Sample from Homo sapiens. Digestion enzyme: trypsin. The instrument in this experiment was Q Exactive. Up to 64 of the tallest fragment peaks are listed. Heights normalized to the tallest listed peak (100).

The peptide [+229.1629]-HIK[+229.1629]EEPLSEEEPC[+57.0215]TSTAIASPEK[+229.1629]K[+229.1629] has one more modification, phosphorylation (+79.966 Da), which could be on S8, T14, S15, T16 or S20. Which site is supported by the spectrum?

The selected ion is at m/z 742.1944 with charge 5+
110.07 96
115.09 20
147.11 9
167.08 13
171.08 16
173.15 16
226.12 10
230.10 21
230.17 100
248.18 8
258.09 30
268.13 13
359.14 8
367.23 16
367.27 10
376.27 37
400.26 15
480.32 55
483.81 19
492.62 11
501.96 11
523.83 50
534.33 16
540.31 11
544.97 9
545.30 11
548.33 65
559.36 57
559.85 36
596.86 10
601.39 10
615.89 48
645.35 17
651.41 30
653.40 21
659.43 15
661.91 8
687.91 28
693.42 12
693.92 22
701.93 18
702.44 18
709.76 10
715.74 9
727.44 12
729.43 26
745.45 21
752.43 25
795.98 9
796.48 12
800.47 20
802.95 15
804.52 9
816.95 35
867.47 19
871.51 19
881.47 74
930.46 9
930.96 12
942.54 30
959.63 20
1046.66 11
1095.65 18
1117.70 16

The modification is on S8: [+229.1629]-HIK[+229.1629]EEPLS[+79.9663]EEEPC[+57.0215]TSTAIASPEK[+229.1629]K[+229.1629]. The observation of y11++ at 795.98 and b11++ at 930.46 is consistent with S8 and inconsistent with T14. Ion(s) y10++ at 745.45, y11++ at 795.98 and b11++ at 930.46: match for S8, no match for S15. The ion evidence from y9++ at 701.93, y10++ at 745.45 and y11++ at 795.98 matches a modified S8 and not a modification on T16.

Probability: 99%
Peak annotations: 376.27: y1 +K[+229.1629], 367.27: y2++ +K[+229.1629], 959.63: y4 +PE, 1046.66: y5 +S, 523.83: y5++, 1117.70: y6 +A, 615.89: y7++ +I, 651.41: y8++ +A, 701.93: y9++ +T, 745.45: y10++ +S, 795.98: y11++ +T, 367.23: b1 +[+229.1629]-H, 480.32: b2 +I, 483.81: b4++ +K[+229.1629]E, 1095.65: b5 +E, 548.33: b5++, 596.86: b6++ +P, 653.40: b7++ +L, 930.46: b11++, 693.42: y9-NH3++, 867.47: y12-NH3++, 687.91: b8-H3PO4++, 752.43: b9-H3PO4++, 816.95: b10-H3PO4++, 881.47: b11-H3PO4++, 230.10: internal PC[+57.0215]-CO, 258.09: internal PC[+57.0215], 359.14: internal PC[+57.0215]T, 729.43: internal IK[+229.1629]EE, 110.07: imm(H), 230.17: whole tag, 702.44: y9++ isotope, 796.48: y11++ isotope, 930.96: b11++ isotope